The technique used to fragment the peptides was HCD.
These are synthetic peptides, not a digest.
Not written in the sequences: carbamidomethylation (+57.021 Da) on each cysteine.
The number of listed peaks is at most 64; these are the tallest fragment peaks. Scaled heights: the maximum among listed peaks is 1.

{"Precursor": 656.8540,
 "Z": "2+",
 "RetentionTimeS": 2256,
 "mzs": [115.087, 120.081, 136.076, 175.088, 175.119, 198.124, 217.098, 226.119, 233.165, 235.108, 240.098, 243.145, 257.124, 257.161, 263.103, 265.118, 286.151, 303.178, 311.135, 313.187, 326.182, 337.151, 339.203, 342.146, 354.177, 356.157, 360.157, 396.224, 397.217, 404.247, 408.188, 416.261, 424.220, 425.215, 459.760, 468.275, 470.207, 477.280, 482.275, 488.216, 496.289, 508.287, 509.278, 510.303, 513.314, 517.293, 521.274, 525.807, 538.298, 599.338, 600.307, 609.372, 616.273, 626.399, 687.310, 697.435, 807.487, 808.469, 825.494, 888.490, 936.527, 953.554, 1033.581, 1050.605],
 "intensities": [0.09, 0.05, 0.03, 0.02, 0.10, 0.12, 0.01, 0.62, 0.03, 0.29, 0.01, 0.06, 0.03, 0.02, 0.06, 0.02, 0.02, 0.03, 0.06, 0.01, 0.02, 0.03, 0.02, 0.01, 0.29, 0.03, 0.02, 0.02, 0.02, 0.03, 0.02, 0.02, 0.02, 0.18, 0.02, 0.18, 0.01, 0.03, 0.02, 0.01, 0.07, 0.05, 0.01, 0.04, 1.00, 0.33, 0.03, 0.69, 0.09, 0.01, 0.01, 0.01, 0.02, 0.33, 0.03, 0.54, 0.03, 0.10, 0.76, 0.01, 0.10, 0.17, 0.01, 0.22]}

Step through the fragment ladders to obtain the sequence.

Since the precursor at m/z 656.8540 has charge 2+, its neutral mass is 1311.693 Da.

y series (read from the C-terminus; start 19.018, water plus a proton):
y1 175.119: +156.101 = R
y2 303.178: +128.059 = Q
y3 416.261: +113.083 = L/I
y4 513.314: +97.053 = P
y5 626.399: +113.085 = L/I
y6 697.435: +71.036 = A
y7 825.494: +128.059 = Q
y8 953.554: +128.060 = Q
y9 1050.605: +97.051 = P
Mass difference, last y ion to MH+: 262.10 = a gap that could be D + F, or M + M

Reading from the N-terminal end, the b series starts at a proton (1.007):
b2 263.103: +262.096 = a gap that could be D + F, or M + M
b3 360.157: +97.054 = P
b4 488.216: +128.059 = Q
b5 616.273: +128.057 = Q
b6 687.310: +71.037 = A

Sequence with mass gaps: <gap 262.096>PQQALPLQR. Read L as L or I.

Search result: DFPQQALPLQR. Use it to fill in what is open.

262.096: DF, 262.095 by calculation
Peptide mass: 1311.694 Da (calculated).

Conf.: 99%
Peaks accounted for: {"imm F": 120.081, "y(1)": 175.119, "internal PQ-CO": 198.124, "internal PQ": 226.119, "a(2)": 235.108, "internal QQ": 257.124, "b(2)": 263.103, "y(2)-NH3": 286.151, "y(2)": 303.178, "internal QAL": 313.187, "internal PLQ": 339.203, "b(3)-H2O": 342.146, "internal PQQ": 354.177, "b(3)": 360.157, "y(3)": 416.261, "internal PQQA": 425.215, "b(4)-H2O": 470.207, "y(8)++": 477.280, "b(4)": 488.216, "y(4)-NH3": 496.289, "y(4)": 513.314, "y(9)-NH3++": 517.293, "y(9)++": 525.807, "internal PQQAL": 538.298, "y(10)++": 599.338, "y(5)-NH3": 609.372, "b(5)": 616.273, "y(5)": 626.399, "b(6)": 687.310, "y(6)": 697.435, "y(7)-NH3": 808.469, "y(7)": 825.494, "y(8)-NH3": 936.527, "y(8)": 953.554, "y(9)-NH3": 1033.581, "y(9)": 1050.605}